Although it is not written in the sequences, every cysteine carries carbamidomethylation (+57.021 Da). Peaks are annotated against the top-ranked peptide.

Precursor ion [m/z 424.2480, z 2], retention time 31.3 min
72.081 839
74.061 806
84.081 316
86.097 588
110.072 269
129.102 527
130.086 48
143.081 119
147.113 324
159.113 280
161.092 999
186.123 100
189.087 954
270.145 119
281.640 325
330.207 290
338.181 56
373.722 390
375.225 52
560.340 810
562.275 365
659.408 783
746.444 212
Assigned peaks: 147.113 [y1+ +K]; 375.225 [y3+ +LD]; 560.340 [y5+ +GK]; 659.408 [y6+ +V]; 330.207 [y6++]; 746.444 [y7+ +S]; 373.722 [y7++]; 189.087 [b2+ +TS]; 129.102 [y1-H2O+]; 130.086 [y1-NH3+]; 270.145 [b3-H2O+]; 74.061 [a1+]; 161.092 [a2+]; 186.123 [int GK]; 72.081 [imm V]; 84.081 [imm K-NH3]; 86.097 [imm L/I]
Assignment: TSVGKLDK - 70% / TSVGKIDK - 30%
The sequence fits with Ile and with Leu.

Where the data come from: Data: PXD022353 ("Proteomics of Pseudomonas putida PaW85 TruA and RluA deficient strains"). Species of origin: Pseudomonas putida KT2440. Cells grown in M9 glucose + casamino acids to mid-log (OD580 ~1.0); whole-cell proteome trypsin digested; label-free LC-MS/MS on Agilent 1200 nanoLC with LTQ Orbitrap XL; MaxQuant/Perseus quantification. Conditions of this sample: strain: PaW85 (KT2440 isogenic); material: whole cells; genotype: truA deletion; medium: M9 glucose + casamino acids; time: mid-log phase. The protease here was trypsin. Note that the instrument was LTQ Orbitrap XL.